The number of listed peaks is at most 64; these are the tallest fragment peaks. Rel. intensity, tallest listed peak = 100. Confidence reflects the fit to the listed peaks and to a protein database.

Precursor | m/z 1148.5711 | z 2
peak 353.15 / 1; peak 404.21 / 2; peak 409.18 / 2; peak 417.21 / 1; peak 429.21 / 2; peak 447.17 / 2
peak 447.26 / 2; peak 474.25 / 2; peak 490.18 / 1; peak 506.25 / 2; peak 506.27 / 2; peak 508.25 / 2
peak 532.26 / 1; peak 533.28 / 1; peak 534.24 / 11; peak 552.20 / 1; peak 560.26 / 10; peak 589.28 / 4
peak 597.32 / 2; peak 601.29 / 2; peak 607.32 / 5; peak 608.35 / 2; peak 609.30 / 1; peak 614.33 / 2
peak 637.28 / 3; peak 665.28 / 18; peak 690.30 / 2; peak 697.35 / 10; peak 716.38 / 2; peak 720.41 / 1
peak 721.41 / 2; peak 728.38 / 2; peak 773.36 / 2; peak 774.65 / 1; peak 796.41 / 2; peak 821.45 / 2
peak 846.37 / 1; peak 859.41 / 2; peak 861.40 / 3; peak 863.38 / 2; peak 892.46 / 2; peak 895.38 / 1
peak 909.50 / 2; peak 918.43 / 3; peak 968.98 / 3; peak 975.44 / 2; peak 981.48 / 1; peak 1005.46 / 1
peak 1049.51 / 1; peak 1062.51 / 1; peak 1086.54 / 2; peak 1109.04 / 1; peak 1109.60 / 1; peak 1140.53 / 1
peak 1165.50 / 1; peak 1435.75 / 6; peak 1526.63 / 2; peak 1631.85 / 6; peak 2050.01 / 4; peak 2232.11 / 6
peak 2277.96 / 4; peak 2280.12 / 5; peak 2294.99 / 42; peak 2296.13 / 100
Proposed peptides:
1. VM[Oxidation]IC[Propionamide]MPVGGPDLSLVSYTAQK, probability 98%
Mods: oxidation on M2 and propionamide on C4 | Calculated mass: 2295.1313 Da | Precursor error: -1.6 ppm | Intensity explained: 56% | Protein's organism: Homo sapiens | Residues whose order the peaks leave open: V1-M2, P6-V7, P10-S13, S16-Y17, T18-K21
Annotation:
mz,ion
447.26,y4
506.25,a4
534.24,b4
601.29,b5-64
637.28,a5
665.28,b5
697.35,y6
796.41,y7
861.40,b7
892.46,y8-17
909.50,y8
918.43,b8
968.98,y18^2
975.44,b9
1435.75,y14
1631.85,y16
2050.01,y19
2296.13,p

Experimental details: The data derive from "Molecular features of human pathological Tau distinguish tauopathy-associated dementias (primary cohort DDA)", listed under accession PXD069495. This one is from Homo sapiens. Recorded for this sample: material: cerebral cortex; clinical group: chronic traumatic encephalopathy; extract: sarkosyl-insoluble fraction. The digestion used trypsin. The mass spectrometer was timsTOF Pro.